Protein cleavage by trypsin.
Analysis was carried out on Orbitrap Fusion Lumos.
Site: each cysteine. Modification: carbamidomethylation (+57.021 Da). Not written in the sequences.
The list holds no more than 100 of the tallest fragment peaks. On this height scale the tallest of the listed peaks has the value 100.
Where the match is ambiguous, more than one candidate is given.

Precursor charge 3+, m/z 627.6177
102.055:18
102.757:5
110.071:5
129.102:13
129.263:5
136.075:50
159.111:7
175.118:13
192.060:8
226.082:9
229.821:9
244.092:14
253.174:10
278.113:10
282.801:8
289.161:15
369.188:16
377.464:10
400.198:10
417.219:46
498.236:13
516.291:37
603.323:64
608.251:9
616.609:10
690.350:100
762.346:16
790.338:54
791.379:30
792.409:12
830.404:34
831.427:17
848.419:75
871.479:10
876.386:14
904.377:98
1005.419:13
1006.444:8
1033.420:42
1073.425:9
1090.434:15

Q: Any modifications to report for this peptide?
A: No, there is none to report.

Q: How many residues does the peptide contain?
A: 16 residues in total.

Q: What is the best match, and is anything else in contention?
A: RPDEEYNEGTSSVQNR [0.99]

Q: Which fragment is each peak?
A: 102.055: imm(E); 136.075: imm(Y); 175.118: y1; 226.082: internal NE-H2O; 244.092: internal NE; 278.113: internal YN; 289.161: y2; 369.188: b3; 400.198: y3-NH3; 417.219: y3; 498.236: b4; 516.291: y4; 603.323: y5; 690.350: y6; 790.338: b6; 830.404: y8-H2O; 848.419: y8; 876.386: a7; 904.377: b7; 1005.419: a8; 1033.420: b8; 1073.425: b9-NH3; 1090.434: b9

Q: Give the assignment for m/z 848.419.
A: The m/z 848.419 peak is y8, meaning the last 8 residues (GTSSVQNR), charge 1+.

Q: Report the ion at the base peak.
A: The signal at m/z 690.350 is annotated y6: the last 6 residues (SSVQNR), charge 1+.

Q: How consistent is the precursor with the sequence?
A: The calculated value is m/z 627.6172, and the resulting error is +0.9 ppm.